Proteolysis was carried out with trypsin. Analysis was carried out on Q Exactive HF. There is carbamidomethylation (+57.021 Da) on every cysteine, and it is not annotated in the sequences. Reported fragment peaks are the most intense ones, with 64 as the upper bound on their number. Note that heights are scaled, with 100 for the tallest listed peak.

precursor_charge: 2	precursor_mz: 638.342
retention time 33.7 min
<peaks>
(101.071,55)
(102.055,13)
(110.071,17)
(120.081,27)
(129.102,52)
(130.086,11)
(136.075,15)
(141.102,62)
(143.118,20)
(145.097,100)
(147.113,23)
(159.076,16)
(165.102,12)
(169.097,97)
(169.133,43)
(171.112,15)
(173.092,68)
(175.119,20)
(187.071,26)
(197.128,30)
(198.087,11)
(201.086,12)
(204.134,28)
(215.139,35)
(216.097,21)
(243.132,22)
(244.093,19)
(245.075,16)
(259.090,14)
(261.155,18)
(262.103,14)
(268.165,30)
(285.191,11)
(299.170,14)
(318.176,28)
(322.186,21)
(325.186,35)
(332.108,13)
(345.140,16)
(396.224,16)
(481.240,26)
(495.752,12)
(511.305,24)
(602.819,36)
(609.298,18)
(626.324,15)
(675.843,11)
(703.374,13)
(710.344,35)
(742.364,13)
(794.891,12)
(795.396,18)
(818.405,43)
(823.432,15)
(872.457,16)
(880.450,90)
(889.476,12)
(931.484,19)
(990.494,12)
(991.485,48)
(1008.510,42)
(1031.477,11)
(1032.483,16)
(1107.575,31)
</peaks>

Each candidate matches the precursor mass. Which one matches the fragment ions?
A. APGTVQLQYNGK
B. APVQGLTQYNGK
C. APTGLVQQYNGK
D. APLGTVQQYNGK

Choice B (APVQGLTQYNGK). Matched fragment ions of the b and y series: 8 for A, 14 for B, 8 for C and 8 for D.

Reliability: 0.90
Fragment ions:
147.113 → y1
204.134 → y2
318.176 → y3
481.240 → y4
609.298 → y5
710.344 → y6
823.432 → y7
880.450 → y8
1008.510 → y9
1107.575 → y10
602.819 → y11(2+)
169.097 → b2
268.165 → b3
396.224 → b4
129.102 → y1-H2O
130.086 → y1-NH3
990.494 → y9-H2O
991.485 → y9-NH3
495.752 → y9-H2O(2+)
141.102 → a2
299.170 → int. QGL
325.186 → int. PVQ
101.071 → Q immonium
136.075 → Y immonium